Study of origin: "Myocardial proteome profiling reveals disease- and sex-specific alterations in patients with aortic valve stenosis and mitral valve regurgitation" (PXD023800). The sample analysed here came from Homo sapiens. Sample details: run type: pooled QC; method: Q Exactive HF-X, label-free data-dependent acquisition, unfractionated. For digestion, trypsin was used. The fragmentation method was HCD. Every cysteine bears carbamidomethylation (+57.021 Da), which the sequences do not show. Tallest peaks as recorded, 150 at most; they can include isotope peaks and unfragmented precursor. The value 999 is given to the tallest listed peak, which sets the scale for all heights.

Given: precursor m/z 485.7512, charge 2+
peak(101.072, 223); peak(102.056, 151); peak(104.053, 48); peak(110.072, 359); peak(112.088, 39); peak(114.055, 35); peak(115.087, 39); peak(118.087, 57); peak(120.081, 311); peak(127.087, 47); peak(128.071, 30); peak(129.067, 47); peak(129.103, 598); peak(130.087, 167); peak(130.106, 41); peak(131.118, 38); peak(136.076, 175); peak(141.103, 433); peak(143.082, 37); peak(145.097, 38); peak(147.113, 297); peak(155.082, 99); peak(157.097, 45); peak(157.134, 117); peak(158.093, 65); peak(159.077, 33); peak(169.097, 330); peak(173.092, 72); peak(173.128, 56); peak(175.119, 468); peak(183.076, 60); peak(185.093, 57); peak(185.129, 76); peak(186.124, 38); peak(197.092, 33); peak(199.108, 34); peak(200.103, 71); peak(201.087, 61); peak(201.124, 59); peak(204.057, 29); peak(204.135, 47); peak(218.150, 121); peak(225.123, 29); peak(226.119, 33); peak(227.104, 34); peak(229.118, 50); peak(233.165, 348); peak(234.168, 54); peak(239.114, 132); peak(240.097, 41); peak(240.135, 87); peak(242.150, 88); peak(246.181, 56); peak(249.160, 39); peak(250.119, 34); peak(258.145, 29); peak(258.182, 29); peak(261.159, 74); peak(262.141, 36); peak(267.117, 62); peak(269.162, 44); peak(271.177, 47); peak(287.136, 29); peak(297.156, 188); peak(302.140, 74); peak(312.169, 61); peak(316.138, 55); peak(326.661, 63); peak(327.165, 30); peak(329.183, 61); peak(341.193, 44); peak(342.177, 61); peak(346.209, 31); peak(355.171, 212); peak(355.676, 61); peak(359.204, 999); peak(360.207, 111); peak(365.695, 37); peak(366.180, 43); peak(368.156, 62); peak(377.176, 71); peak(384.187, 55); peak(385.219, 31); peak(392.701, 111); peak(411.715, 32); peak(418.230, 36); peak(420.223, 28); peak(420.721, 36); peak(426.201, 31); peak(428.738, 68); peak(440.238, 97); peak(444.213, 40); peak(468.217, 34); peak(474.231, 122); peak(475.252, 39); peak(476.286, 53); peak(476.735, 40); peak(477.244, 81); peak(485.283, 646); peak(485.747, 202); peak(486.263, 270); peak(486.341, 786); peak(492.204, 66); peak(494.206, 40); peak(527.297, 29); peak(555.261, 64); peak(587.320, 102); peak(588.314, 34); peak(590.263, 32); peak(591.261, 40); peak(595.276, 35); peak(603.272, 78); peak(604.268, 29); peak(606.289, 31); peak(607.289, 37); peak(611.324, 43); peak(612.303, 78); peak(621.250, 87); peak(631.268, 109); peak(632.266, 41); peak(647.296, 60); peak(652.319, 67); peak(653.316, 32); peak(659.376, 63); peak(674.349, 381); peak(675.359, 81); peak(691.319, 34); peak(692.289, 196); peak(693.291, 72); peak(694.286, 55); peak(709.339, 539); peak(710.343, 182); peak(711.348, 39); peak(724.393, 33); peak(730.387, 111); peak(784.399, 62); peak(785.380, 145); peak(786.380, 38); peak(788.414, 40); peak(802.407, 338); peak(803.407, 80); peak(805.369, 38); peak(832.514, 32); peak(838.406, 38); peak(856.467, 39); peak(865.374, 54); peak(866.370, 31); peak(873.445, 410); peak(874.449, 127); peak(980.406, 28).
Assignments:
175.119,y1
359.204,y3
474.231,y4
587.320,y5
674.349,y6
802.407,y7
873.445,y8
169.097,b2
297.156,b3
384.187,b4
612.303,b6
158.093,y1-NH3
341.193,y3-H2O
342.177,y3-NH3
784.399,y7-H2O
785.380,y7-NH3
392.701,y7-H2O²⁺
366.180,b4-H2O
595.276,b6-NH3
141.103,a2
269.162,a3
477.244,parent-NH3²⁺
157.097,internal-PS-CO
173.128,internal-SL-CO
185.093,internal-PS
200.103,internal-AQ
201.124,internal-SL
229.118,internal-LD
287.136,internal-AQS
329.183,internal-QSL
444.213,internal-QSLD
101.072,imm(Q)
112.088,imm(R-NH3)
360.207,y3+i
675.359,y6+i
786.380,y7-NH3+i
803.407,y7+i
874.449,y8+i
Peptide call: PAQSLDPSR
Probability correct: 0.99
Runners-up: none
Modifications: none
Chemical formula: C40H67N13O15
Calculated monoisotopic mass: 969.4880 Da
Error: -0.1 ppm
Share of listed intensity explained: 36%
Bonds covered: 7 of 8
Protein: Protein phosphatase 1 regulatory subunit 12C (PPP1R12C, Q9BZL4)
Location: 584-592
Organism: Homo sapiens
Residues the ladder does not order: P7-S8